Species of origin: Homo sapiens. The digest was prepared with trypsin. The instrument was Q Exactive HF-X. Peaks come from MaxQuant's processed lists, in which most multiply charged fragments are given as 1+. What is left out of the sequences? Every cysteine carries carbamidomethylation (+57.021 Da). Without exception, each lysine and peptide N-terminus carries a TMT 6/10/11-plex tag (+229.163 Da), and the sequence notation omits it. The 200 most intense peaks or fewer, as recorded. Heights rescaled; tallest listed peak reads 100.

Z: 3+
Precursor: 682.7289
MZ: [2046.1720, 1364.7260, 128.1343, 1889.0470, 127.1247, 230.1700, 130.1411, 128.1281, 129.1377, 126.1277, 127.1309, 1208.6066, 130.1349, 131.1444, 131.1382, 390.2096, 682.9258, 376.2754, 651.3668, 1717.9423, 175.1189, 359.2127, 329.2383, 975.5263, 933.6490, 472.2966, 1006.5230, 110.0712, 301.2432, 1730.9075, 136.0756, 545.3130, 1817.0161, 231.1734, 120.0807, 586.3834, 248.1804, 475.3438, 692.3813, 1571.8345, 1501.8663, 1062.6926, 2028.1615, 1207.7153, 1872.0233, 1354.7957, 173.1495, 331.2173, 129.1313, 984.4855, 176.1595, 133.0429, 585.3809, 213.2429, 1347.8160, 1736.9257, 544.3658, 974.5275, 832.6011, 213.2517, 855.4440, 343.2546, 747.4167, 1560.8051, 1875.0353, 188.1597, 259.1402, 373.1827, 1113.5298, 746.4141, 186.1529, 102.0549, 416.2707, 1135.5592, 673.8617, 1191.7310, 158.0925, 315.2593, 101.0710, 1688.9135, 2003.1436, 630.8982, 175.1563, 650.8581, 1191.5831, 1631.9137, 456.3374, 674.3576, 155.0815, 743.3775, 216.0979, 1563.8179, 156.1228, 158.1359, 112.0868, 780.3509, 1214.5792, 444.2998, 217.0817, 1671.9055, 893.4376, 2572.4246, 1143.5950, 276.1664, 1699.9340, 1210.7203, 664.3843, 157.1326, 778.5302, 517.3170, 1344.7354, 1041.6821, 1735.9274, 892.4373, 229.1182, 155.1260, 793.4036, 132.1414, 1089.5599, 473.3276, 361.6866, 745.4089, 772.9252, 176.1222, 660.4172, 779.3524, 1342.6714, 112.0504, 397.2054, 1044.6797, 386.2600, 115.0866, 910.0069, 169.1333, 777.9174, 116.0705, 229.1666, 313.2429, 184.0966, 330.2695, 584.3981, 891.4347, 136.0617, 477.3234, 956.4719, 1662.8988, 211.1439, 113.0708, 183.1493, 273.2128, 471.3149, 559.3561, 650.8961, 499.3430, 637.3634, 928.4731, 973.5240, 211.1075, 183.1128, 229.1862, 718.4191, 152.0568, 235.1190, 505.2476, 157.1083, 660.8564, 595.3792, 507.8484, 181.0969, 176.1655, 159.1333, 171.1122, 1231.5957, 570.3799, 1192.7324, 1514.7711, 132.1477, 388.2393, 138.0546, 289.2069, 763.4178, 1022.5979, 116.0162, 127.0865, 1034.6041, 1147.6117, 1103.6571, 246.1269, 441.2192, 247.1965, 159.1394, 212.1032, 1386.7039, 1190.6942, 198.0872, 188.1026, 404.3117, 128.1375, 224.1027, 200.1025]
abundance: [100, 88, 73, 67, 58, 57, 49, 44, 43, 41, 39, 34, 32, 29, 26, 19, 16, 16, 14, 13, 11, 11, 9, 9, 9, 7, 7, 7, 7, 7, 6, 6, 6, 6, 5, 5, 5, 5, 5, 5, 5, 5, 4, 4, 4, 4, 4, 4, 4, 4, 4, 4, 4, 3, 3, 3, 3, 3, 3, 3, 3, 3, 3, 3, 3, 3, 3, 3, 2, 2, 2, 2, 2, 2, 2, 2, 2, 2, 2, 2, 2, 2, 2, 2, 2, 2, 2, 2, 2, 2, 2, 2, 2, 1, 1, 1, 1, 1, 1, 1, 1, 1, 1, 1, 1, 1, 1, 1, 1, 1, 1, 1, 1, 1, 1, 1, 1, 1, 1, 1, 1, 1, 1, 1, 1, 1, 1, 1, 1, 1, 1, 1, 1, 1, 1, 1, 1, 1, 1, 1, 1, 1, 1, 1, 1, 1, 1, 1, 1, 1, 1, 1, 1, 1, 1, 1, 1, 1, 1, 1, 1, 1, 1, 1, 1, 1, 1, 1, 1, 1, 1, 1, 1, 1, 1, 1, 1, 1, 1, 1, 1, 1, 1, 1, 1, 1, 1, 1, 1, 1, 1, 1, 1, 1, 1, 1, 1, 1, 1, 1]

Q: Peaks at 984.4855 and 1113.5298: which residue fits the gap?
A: Between the peaks lies a gap of 129.0443, matching glutamate (E), for which the residue mass is 129.0426.

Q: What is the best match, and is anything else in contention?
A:
  VSEFYEETKVK | 99%

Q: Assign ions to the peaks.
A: 102.0549: immonium E, 120.0807: immonium F, 126.1277: reporter, 127.1247: reporter, 127.1309: reporter, 128.1281: reporter, 128.1343: reporter, 128.1375: reporter, 129.1313: reporter, 129.1377: reporter, 130.1349: reporter, 130.1411: reporter, 131.1382: reporter, 131.1444: reporter, 132.1414: reporter iso1, 132.1477: reporter iso1, 136.0756: immonium Y, 230.1700: tag ion, 231.1734: tag ion iso1, 301.2432: a1, 329.2383: b1, 376.2754: y1, 416.2707: b2, 475.3438: y2, 517.3170: a3, 545.3130: b3, 664.3843: a4, 692.3813: b4, 832.6011: y3, 855.4440: b5, 933.6490: y4, 984.4855: b6, 1044.6797: y5-H2O, 1062.6926: y5, 1113.5298: b7, 1191.7310: y6, 1192.7324: y6 iso1, 1214.5792: b8, 1354.7957: y7, 1501.8663: y8, 1571.8345: b9, 1699.9340: y10-H2O, 1717.9423: y10, 2046.1720: precursor

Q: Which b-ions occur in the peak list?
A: b1, b2, b3, b4, b5, b6, b7, b8 and b9.

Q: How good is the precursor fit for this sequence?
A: Computed m/z 682.7291, giving -0.2 ppm error.